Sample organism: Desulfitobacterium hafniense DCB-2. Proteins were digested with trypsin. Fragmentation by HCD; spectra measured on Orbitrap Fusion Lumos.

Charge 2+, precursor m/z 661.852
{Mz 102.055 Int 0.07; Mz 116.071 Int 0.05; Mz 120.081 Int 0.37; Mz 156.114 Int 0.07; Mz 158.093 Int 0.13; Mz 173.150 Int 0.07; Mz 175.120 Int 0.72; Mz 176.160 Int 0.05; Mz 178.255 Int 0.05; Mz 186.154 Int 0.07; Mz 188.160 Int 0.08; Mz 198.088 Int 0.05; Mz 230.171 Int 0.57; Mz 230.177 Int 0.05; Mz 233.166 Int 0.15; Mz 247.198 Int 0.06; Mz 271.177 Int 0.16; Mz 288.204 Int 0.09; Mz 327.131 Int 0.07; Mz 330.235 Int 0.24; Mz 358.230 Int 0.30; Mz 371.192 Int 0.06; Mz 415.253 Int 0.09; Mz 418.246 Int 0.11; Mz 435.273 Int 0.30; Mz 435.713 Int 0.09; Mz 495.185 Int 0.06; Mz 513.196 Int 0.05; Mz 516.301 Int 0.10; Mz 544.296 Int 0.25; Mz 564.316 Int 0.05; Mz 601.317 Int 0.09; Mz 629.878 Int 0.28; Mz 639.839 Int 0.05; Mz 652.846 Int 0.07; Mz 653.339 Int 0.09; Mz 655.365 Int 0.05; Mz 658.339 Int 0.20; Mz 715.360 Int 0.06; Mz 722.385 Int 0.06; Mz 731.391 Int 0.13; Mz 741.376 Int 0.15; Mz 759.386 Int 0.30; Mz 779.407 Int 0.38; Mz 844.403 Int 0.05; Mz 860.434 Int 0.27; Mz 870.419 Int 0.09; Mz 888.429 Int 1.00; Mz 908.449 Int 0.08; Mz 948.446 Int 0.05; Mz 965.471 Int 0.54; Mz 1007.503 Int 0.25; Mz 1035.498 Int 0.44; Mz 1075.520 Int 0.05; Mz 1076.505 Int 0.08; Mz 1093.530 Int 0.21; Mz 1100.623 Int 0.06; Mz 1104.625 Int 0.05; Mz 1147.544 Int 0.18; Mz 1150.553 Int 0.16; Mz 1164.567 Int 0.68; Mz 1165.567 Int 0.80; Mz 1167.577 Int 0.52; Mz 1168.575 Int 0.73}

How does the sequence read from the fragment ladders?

Given a precursor m/z of 661.852 and a charge of 2+, the neutral mass equals 1321.689 Da.

y series, C-terminal end first, starting from the mass of water plus a proton (19.018):
y1 175.120: +156.102 = R
y2 288.204: +113.084 = L/I
y3 435.273: +147.069 = F
y4 564.316: +129.043 = E
y6 722.385: +158.069 = perhaps A + S, or G + T (order unknown)
y7 779.407: +57.022 = G
y8 908.449: +129.042 = E
y9 965.471: +57.022 = G
From the final y ion to the whole peptide (MH+): 357.23 = Q with the terminal +229.16

Stepping through the b ions from the N-terminus, beginning from a proton (1.007):
b1 358.230: +357.223 = Q with the terminal +229.16
b2 415.253: +57.023 = G
b3 544.296: +129.043 = E
b4 601.317: +57.021 = G
b5 658.339: +57.022 = G
b6 759.386: +101.047 = T
b7 888.429: +129.043 = E
b8 1035.498: +147.069 = F
MH+ minus water minus the last b ion: 269.19 = perhaps L/I + R (order unknown)

Matched to (+229.16)-QGEGGTEFIR, 1321.683 Da calc. The mass differences alone cannot distinguish L from I.

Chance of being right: 99%
Explained peaks:
y1 +R: 175.120
y2 +I: 288.204
y3 +F: 435.273
y4 +E: 564.316
y6 +GT: 722.385
y7 +G: 779.407
y8 +E: 908.449
y9 +G: 965.471
b1 +(+229.16)-Q: 358.230
b2 +G: 415.253
b3 +E: 544.296
b4 +G: 601.317
b5 +G: 658.339
b6 +T: 759.386
b7 +E: 888.429
b8 +F: 1035.498
y1-NH3: 158.093
y2-NH3: 271.177
y3-NH3: 418.246
y9-NH3: 948.446
b6-H2O: 741.376
b7-H2O: 870.419
a1: 330.235
a3: 516.301
a6: 731.391
a7: 860.434
a8: 1007.503
p-H2O^2: 652.846
p-NH3^2: 653.339
immonium E: 102.055
immonium F: 120.081
intact tag: 230.171